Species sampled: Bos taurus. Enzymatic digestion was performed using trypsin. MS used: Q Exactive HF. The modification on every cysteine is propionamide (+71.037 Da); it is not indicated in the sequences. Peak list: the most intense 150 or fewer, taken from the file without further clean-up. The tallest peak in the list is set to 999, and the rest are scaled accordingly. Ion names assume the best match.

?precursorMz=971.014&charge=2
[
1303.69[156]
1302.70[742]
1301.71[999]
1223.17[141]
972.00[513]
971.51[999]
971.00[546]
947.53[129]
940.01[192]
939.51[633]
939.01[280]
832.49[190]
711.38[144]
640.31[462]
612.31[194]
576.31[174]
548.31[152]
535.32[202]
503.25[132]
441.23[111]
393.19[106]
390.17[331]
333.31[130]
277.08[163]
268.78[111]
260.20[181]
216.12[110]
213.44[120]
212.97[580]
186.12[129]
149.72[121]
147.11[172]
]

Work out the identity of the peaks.
147.11  y(1) +K
260.20  y(2) +L
535.32  y(5) +AGF
832.49  y(8) +SPI
947.53  y(9) +D
1301.71  y(13)
277.08  b(2) +M(ox)E
390.17  b(3) +L
503.25  b(4) +L
640.31  b(5) +H
711.38  y(14)-NH3^2+
576.31  b(5)-CH4SO
612.31  a(5)
939.01  p-CH4SO^2+
971.00  p^2+
971.51  p^2+ isotope
972.00  p^2+ 2nd isotope
1302.70  y(13) isotope
1303.69  y(13) 2nd isotope

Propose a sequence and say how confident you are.
M(ox)ELLHPLGSDSPIAGFLK
Probability correct: 0.99

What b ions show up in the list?
b2, b3, b4 and b5.

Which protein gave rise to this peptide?
Methylmalonyl-CoA epimerase, mitochondrial (MCEE, Q2KIZ3), residues 95 to 112.